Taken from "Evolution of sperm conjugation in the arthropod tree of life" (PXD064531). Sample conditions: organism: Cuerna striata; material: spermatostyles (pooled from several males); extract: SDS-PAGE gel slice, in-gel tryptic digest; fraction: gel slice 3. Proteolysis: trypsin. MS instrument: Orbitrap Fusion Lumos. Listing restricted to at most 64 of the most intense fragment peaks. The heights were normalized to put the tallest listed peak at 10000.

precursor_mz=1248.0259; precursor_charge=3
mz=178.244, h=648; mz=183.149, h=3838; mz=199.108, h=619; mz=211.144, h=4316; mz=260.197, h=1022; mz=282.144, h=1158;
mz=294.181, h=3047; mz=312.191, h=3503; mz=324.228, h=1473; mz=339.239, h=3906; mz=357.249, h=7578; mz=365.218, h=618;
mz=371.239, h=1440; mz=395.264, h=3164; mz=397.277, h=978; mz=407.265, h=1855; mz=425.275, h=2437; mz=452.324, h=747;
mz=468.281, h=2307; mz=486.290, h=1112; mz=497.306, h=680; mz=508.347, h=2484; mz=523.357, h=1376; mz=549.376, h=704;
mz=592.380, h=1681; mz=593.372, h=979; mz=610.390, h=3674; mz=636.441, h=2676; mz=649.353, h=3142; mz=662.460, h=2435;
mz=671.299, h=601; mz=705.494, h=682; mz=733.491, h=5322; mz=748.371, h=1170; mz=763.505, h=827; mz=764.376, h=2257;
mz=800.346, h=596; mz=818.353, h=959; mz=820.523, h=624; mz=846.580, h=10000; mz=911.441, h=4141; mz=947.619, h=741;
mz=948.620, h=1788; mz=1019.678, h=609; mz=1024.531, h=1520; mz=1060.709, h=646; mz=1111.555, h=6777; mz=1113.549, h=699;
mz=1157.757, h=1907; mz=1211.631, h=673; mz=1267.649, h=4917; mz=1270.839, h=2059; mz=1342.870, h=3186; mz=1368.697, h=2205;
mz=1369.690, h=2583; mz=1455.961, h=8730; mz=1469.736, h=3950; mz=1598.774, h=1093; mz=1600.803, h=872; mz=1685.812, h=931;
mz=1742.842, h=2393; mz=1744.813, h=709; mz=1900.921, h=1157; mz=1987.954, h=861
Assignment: GKPITIPLKPLIAIPTTSGTGSETTGVSIFDYEPLK
P(correct): 99%
Modifications: none; Chemical formula: C172H281N39O53; Error: +1.8 ppm; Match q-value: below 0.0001
Fragment annotation:
mz=178.244, h=648, assignment=unknown; mz=183.149, h=3838, assignment=internal-PI-CO; mz=199.108, h=619, assignment=internal-PT; mz=211.144, h=4316, assignment=internal-PI; mz=260.197, h=1022, assignment=y2; mz=282.144, h=1158, assignment=unknown;
mz=294.181, h=3047, assignment=internal-PIT-H2O; mz=312.191, h=3503, assignment=internal-PIT; mz=324.228, h=1473, assignment=internal-IPL; mz=339.239, h=3906, assignment=y3-H2O; mz=357.249, h=7578, assignment=y3; mz=365.218, h=618, assignment=unknown;
mz=371.239, h=1440, assignment=unknown; mz=395.264, h=3164, assignment=internal-PLIA; mz=397.277, h=978, assignment=unknown; mz=407.265, h=1855, assignment=unknown; mz=425.275, h=2437, assignment=internal-PITI; mz=452.324, h=747, assignment=internal-IPLK;
mz=468.281, h=2307, assignment=y4-H2O; mz=486.290, h=1112, assignment=y4; mz=497.306, h=680, assignment=b5; mz=508.347, h=2484, assignment=internal-PLIAI; mz=523.357, h=1376, assignment=unknown; mz=549.376, h=704, assignment=internal-PLKPL;
mz=592.380, h=1681, assignment=b6-H2O; mz=593.372, h=979, assignment=b6-NH3; mz=610.390, h=3674, assignment=b6; mz=636.441, h=2676, assignment=unknown; mz=649.353, h=3142, assignment=y5; mz=662.460, h=2435, assignment=internal-PLKPLI;
mz=671.299, h=601, assignment=unknown; mz=705.494, h=682, assignment=unknown; mz=733.491, h=5322, assignment=unknown; mz=748.371, h=1170, assignment=unknown; mz=763.505, h=827, assignment=unknown; mz=764.376, h=2257, assignment=y6;
mz=800.346, h=596, assignment=unknown; mz=818.353, h=959, assignment=unknown; mz=820.523, h=624, assignment=b8; mz=846.580, h=10000, assignment=unknown; mz=911.441, h=4141, assignment=y7; mz=947.619, h=741, assignment=unknown;
mz=948.620, h=1788, assignment=b9; mz=1019.678, h=609, assignment=unknown; mz=1024.531, h=1520, assignment=y8; mz=1060.709, h=646, assignment=unknown; mz=1111.555, h=6777, assignment=y9; mz=1113.549, h=699, assignment=unknown;
mz=1157.757, h=1907, assignment=unknown; mz=1211.631, h=673, assignment=unknown; mz=1267.649, h=4917, assignment=y11; mz=1270.839, h=2059, assignment=unknown; mz=1342.870, h=3186, assignment=b13; mz=1368.697, h=2205, assignment=y12;
mz=1369.690, h=2583, assignment=y12 isotope; mz=1455.961, h=8730, assignment=b14; mz=1469.736, h=3950, assignment=y13; mz=1598.774, h=1093, assignment=y14; mz=1600.803, h=872, assignment=unknown; mz=1685.812, h=931, assignment=y15;
mz=1742.842, h=2393, assignment=y16; mz=1744.813, h=709, assignment=unknown; mz=1900.921, h=1157, assignment=y18; mz=1987.954, h=861, assignment=y19